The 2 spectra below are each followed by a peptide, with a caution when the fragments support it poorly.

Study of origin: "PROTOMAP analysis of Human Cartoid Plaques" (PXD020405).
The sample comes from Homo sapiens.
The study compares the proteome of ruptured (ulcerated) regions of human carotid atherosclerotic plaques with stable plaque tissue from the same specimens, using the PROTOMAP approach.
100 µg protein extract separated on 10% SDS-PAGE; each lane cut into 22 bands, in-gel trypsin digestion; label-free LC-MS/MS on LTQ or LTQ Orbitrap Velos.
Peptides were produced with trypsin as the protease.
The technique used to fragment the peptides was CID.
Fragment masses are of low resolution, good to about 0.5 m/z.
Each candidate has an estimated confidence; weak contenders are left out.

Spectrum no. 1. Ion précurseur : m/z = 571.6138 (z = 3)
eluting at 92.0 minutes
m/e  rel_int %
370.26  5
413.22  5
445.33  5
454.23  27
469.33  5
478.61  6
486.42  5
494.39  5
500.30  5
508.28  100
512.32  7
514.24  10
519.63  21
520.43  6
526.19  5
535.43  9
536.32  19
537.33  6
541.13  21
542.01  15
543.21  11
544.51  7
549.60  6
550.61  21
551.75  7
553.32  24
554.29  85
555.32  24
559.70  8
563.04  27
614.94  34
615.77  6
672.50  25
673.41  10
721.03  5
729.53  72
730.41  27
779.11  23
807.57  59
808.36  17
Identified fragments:
454.23	y(8)++
541.13	y(9)++
614.94	y(10)++
672.50	y(11)++
729.53	y(12)++
779.11	y(13)++
807.57	y(14)++
370.26	b(4)
554.29	b(10)++
Best match: VGVNDFC[Propionamide]PM[Oxidation]GFGVKR, leaning; alternatively VGVNDFC[Propionamide]P[Oxidation]MGFGVKR, doubtful
Too few site-determining ions to place the modification firmly.

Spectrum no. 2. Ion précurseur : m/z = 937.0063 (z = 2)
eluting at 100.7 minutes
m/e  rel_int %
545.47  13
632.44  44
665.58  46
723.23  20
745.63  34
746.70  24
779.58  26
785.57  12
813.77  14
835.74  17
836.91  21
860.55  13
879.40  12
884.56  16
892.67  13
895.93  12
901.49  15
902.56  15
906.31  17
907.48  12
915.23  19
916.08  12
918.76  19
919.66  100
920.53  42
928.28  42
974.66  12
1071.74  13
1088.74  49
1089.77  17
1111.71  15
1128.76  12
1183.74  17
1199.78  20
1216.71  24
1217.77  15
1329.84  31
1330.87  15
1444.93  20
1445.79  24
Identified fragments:
545.47	y(4)
632.44	y(5)
745.63	y(6)
860.55	y(7)
974.66	y(8)
1088.74	y(9)
1216.71	y(10)
1329.84	y(11)
665.58	y(11)++
1444.93	y(12)
723.23	y(12)++
779.58	y(13)++
785.57	b(7)
1128.76	b(10)
1111.71	b(10)-NH3
928.28	p-H2O++
1089.77	y(9) M+1
1217.77	y(10) M+1
1330.87	y(11) M+1
Best match: TTLLDLQNNDISELRK, confident